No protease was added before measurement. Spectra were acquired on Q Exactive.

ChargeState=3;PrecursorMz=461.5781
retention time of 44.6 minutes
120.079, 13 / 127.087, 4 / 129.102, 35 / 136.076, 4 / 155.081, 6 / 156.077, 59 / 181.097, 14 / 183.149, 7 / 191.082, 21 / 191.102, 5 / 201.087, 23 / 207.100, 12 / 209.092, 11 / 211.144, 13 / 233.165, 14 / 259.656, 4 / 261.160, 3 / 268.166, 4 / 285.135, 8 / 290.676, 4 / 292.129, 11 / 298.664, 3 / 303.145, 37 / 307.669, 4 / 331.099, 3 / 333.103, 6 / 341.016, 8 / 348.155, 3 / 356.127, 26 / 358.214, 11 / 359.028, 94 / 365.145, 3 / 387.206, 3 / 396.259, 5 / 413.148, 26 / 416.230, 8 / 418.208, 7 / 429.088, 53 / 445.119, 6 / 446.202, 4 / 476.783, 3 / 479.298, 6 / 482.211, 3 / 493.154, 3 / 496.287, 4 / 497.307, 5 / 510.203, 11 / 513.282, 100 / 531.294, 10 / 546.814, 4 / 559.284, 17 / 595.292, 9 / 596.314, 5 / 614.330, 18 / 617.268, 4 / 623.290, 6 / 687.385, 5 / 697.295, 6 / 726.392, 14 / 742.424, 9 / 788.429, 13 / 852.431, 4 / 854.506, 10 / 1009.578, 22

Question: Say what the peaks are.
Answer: y(4)+ at 513.282, y(1)+ at 156.077, y(2)+ at 303.145, b(4)-H2O+ at 413.148, b(3)-H2O+ at 356.127, y(9)+ at 1009.578, y(5)+ at 614.330, LF-CO internal at 233.165, PL internal at 211.144, imm(F) at 120.079, b(2)-H2O+ at 209.092, PLF internal at 358.214, b(5)-H2O+ at 510.203, y(6)+ at 742.424, y(3)+ at 416.230, y(2)-H2O+ at 285.135, PL-CO internal at 183.149, GP internal at 155.081, b(6)-H2O+ at 623.290, GPLK internal at 396.259, y(5)-H2O+ at 596.314, GPL internal at 268.166, y(9)-H2O++ at 496.287, y(5)++ at 307.669, GP-CO internal at 127.087, b(8)-H2O+ at 852.431, y(5)-H2O++ at 298.664, LF internal at 261.160, y(8)++ at 476.783

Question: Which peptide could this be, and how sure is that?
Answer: EPM(+15.99)GPLKTPLFH (secure)

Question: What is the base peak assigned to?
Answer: What appears at m/z 513.282 is y(4)+, namely the last 4 residues (PLFH), charge 1+.